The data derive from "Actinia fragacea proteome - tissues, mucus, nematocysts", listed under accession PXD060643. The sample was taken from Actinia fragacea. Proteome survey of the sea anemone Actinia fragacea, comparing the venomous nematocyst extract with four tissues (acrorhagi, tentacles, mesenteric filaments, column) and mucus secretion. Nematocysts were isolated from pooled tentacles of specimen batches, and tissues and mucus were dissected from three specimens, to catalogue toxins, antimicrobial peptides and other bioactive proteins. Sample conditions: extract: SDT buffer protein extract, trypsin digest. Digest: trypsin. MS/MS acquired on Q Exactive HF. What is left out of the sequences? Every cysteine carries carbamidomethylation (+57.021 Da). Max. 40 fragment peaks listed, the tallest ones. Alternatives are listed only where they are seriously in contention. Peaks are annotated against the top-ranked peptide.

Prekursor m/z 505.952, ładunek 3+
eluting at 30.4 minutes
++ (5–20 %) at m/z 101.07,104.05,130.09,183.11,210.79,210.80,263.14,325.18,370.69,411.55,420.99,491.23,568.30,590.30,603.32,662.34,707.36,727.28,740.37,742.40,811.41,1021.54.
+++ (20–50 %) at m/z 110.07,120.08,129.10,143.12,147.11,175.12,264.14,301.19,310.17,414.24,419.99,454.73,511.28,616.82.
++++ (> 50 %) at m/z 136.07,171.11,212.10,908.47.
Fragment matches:
101.07 → Q immonium
110.07 → H immonium
143.12 → a2
171.11 → b2
175.12 → y1
212.10 → internal PN
325.18 → internal LPN
370.69 → y6++
411.55 → y11+++
454.73 → y8++
511.28 → y9++
568.30 → y10++
603.32 → y5
616.82 → y11++
740.37 → y6
811.41 → y7
908.47 → y8
1021.54 → y9
Ranked matches:
- VALPNLPAHQQTAR - 99%
Formula: C66H110N22O19
Monoisotopic mass: 1514.8318 Da
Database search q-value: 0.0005
Termini: one end was not made by the enzyme
Order not fixed by the main ion series: V1-A2, Q10-A13